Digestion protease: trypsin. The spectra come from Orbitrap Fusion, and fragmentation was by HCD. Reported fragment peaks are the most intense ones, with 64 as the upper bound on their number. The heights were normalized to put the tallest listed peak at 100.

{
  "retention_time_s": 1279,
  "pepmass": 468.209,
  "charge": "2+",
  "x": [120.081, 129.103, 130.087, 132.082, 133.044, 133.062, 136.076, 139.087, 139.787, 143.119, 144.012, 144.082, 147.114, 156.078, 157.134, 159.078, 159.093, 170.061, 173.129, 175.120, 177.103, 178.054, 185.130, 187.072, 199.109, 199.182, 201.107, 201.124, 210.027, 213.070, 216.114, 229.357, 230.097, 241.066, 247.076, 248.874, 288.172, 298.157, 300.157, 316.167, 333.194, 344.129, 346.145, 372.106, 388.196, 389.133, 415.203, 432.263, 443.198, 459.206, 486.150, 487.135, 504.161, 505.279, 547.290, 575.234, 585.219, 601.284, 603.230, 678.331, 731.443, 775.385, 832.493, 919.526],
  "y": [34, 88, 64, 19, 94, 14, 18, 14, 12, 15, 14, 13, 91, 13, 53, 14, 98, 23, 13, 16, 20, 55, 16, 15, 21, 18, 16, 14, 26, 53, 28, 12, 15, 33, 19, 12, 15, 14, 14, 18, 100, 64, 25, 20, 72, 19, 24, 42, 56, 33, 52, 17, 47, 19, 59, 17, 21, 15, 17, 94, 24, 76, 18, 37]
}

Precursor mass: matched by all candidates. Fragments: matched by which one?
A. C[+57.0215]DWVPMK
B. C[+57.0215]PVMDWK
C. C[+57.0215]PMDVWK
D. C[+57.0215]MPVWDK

C[+57.0215]PMDVWK, choice C.

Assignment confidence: 0.99
Fragment assignments:
y1	147.11
y2	333.19
y3	432.26
y4	547.29
y5	678.33
y6	775.39
y6++	388.20
b3	389.13
b4	504.16
b5	603.23
y1-H2O	129.10
y1-NH3	130.09
y2-NH3	316.17
b4-H2O	486.15
b5-H2O	585.22
a1	133.04
a2	230.10
a5	575.23
p-H2O++	459.21
int MD	247.08
int PMD	344.13
int MDV	346.15
int PMDV	443.20
imm. W	159.09